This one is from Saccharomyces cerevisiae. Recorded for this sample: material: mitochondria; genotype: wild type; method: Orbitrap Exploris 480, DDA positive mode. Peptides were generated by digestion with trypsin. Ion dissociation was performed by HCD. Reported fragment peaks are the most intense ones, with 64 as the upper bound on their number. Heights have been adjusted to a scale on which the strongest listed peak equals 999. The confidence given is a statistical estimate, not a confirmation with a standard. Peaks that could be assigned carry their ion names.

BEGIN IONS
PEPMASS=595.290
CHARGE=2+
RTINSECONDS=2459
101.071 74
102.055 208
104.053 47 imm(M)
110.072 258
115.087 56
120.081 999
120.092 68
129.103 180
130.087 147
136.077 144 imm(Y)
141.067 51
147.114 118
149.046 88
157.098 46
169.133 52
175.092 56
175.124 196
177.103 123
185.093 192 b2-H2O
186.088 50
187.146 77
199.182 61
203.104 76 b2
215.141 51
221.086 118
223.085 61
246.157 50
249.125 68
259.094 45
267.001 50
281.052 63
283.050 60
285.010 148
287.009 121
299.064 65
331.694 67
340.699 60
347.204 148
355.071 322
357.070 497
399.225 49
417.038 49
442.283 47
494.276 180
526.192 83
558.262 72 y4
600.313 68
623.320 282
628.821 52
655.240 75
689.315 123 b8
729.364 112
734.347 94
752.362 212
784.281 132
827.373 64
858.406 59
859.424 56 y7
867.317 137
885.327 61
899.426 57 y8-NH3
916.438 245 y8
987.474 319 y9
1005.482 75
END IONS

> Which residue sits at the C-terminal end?
The residue is arginine (R).

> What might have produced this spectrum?
TTAGGLMGYYR
Confidence: confident

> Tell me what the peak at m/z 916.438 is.
The signal at m/z 916.438 is annotated y8: the last 8 residues (GGLMGYYR), charge 1+.

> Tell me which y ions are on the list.
y4, y7, y8 and y9.

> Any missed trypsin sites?
Missed sites: 0.

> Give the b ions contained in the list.
b2 and b8.